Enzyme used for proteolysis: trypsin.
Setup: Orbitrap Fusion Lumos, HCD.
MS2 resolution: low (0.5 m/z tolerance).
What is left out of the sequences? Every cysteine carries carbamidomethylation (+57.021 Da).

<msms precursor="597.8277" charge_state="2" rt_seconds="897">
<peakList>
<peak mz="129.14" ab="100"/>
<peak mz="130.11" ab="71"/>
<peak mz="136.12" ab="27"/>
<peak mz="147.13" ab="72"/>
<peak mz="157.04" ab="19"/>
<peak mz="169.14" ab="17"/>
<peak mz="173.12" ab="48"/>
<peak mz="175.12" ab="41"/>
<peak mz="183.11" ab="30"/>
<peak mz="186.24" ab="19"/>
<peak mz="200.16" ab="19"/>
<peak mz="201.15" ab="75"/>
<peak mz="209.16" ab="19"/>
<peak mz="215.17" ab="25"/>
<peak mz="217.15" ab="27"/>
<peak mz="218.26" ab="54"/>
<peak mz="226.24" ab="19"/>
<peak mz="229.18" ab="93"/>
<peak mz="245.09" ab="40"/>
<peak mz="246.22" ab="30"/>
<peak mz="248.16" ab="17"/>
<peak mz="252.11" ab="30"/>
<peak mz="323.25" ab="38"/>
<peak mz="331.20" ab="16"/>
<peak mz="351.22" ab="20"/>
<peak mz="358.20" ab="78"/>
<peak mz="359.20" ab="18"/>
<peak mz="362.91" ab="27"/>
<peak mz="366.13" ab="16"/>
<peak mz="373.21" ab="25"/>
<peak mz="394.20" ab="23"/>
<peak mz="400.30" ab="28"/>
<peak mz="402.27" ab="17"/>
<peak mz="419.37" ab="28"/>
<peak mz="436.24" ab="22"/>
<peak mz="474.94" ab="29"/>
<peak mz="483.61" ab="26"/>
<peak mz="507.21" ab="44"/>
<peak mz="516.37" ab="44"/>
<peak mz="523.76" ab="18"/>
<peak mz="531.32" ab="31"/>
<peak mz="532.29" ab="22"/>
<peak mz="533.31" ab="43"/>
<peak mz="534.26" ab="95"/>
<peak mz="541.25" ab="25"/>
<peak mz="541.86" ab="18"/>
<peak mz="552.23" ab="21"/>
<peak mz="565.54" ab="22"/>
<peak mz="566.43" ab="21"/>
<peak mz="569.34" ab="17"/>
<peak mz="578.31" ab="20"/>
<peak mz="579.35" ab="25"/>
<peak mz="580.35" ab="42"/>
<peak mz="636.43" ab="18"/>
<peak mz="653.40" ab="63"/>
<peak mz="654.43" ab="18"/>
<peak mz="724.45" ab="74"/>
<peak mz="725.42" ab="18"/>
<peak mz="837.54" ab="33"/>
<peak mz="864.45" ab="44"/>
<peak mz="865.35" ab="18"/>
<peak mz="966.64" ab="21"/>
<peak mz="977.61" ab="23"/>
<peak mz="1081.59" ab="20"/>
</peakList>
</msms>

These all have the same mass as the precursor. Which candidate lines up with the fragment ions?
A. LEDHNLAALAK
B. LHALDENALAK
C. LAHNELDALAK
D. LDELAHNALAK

LDELAHNALAK, labeled D.

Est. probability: 0.99
Interpreted peaks: 129.14 y1-H2O, 229.18 b2, 358.20 b3, 201.15 a2, 724.45 y7, 147.13 y1, 653.40 y6, 218.26 y2, 516.37 y5, 864.45 b8, 837.54 y8, 419.37 y8 2+, 362.91 y7 2+, 541.25 y10 2+, 977.61 b9, 966.64 y9, 1081.59 y10, 200.16 y2-H2O, 865.35 b8 13C, 725.42 y7 13C, 654.43 y6 13C, 359.20 b3 13C, 636.43 y6-NH3, 402.27 y4, 331.20 y3